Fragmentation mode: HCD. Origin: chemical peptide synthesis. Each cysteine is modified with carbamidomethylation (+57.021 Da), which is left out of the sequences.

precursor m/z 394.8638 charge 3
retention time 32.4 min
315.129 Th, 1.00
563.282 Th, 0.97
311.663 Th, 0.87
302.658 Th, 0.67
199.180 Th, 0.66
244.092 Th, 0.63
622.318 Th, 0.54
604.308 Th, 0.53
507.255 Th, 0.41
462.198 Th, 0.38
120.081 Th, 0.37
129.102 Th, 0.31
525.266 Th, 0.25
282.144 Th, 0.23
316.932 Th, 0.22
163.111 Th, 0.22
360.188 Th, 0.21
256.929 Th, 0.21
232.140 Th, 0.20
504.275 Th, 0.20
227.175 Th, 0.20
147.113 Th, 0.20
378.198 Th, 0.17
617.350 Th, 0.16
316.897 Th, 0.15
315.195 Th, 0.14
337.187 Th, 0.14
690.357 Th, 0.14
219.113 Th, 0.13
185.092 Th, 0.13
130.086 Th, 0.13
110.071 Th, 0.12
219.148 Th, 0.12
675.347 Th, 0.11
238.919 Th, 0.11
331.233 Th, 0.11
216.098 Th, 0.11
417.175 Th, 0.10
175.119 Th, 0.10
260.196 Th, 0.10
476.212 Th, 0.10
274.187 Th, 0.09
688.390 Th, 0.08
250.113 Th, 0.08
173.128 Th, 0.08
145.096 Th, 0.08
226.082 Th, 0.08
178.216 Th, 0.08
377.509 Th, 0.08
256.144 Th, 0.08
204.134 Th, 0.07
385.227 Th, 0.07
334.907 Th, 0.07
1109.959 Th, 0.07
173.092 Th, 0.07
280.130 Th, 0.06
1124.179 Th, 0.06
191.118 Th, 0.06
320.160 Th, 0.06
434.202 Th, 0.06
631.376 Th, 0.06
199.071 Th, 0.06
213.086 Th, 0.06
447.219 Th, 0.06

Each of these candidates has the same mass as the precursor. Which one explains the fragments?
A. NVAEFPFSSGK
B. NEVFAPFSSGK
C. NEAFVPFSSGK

(C)

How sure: 0.99
Peak assignments: b3 = 315.129, y6++ = 311.663, y6-H2O++ = 302.658, b2 = 244.092, y6 = 622.318, y6-H2O = 604.308, y5-H2O = 507.255, b4 = 462.198, imm. F = 120.081, y1-H2O = 129.102, y5 = 525.266, y4-H2O = 360.188, y1 = 147.113, y4 = 378.198, internal AF = 219.113, y1-NH3 = 130.086, a2 = 216.098, internal PFSSG = 476.212, b2-H2O = 226.082, y2 = 204.134, internal AF-CO = 191.118, a4 = 434.202, internal EAFV = 447.219